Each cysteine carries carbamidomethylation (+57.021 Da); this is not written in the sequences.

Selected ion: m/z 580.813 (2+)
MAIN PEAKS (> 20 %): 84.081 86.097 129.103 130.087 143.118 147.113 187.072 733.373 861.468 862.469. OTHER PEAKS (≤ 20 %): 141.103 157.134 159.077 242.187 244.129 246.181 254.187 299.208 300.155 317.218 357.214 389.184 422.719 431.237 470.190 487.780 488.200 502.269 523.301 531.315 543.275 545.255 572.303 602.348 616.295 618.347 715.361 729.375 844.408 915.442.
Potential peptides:
#1 DALKDSVDAVK, 0.99
Explained intensity: 81%
Backbone bonds with an ion: 10 of 10
Peaks accounted for: 147.113 [y1] | 246.181 [y2] | 317.218 [y3] | 531.315 [y5] | 618.347 [y6] | 733.373 [y7] | 861.468 [y8] | 431.237 [y8++] | 487.780 [y9++] | 523.301 [y10++] | 187.072 [b2] | 300.155 [b3] | 543.275 [b5] | 729.375 [b7] | 844.408 [b8] | 915.442 [b9] | 129.103 [y1-H2O] | 130.087 [y1-NH3] | 299.208 [y3-H2O] | 715.361 [y7-H2O] | 159.077 [a2] | 572.303 [prec-NH3++] | 242.187 [int LK] | 244.129 [int KD] | 357.214 [int LKD] | 84.081 [immonium K-NH3] | 86.097 [immonium L/I]

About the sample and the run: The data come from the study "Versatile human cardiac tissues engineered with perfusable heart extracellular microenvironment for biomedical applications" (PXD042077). Sample source (organism): Sus scrofa domesticus. Recorded for this sample: material: decellularized heart extracellular matrix hydrogel. The protease here was trypsin. Instrument used: Q Exactive HF. Fragmentation used: HCD.